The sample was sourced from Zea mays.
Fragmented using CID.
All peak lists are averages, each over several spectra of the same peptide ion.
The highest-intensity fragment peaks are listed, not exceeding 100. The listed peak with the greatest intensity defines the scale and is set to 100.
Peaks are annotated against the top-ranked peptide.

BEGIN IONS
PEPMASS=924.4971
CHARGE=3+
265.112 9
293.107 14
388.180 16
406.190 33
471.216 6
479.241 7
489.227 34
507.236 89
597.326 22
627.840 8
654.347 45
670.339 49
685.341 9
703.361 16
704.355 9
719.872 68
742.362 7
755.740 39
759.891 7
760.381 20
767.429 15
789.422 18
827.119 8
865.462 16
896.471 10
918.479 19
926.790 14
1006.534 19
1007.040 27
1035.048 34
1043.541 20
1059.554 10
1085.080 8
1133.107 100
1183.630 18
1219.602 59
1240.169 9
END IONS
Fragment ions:
265.112  a2
293.107  b2
388.180  b3-H2O
406.190  b3
479.241  a4
489.227  b4-H2O
507.236  b4
597.326  y5
654.347  y6
685.341  b6-H2O
703.361  b6
704.355  b6 iso1
742.362  b7-H2O
759.891  b14++
760.381  b7
767.429  y7
789.422  y22+++
827.119  y23+++
896.471  y8
918.479  precursor-H2O+++
1006.534  y18++
1007.040  y18++ iso1
1035.048  y19++
1043.541  y9
1059.554  b19++
1133.107  y21++
1183.630  y22++
1240.169  y23++
Rank 1: EYLTPVGPTPLHVNPIFEIGPVEPR (0.90)
Mods: none
Elemental formula: C130H199N31O36
Calculated mass: 2770.4694 Da
Bonds covered: 11 of 24